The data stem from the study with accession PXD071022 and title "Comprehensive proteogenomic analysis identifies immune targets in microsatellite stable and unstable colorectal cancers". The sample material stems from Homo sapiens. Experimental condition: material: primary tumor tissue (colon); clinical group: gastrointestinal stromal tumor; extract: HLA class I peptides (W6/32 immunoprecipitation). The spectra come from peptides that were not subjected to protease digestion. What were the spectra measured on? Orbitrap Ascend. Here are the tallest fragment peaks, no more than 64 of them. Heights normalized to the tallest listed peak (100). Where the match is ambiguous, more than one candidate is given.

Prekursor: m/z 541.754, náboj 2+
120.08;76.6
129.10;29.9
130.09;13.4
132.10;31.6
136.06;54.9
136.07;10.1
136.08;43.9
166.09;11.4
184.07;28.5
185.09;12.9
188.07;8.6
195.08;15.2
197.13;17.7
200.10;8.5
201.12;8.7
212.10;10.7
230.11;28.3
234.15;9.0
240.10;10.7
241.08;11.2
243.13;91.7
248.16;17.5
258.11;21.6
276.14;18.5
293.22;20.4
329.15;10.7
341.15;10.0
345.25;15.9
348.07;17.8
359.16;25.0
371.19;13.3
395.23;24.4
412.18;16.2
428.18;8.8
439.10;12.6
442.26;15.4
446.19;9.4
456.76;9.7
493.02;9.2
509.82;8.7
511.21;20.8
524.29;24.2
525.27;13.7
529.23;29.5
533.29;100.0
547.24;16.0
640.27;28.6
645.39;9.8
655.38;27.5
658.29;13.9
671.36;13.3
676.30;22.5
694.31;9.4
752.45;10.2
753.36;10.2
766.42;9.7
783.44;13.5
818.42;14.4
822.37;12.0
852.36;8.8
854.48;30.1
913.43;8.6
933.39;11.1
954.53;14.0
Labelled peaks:
| m/z | ion |
|---|---|
| 132.10 | y1 |
| 230.11 | b2 |
| 359.16 | b3 |
| 446.19 | b4 |
| 547.24 | b5 |
| 694.31 | b6 |
| 822.37 | b7 |
| 243.13 | y2-H2O |
| 371.19 | y3-H2O |
| 212.10 | b2-H2O |
| 341.15 | b3-H2O |
| 428.18 | b4-H2O |
| 529.23 | b5-H2O |
| 676.30 | b6-H2O |
| 933.39 | b8-H2O |
| 120.08 | immonium F |
Possible sequences:
1. TQESTFQEL, 0.99
Elemental formula: C46H71N11O19; Calculated mass: 1081.4928 Da; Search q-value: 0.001; Protein's organism: Homo sapiens; Precursor neutral mass: 1081.493 Da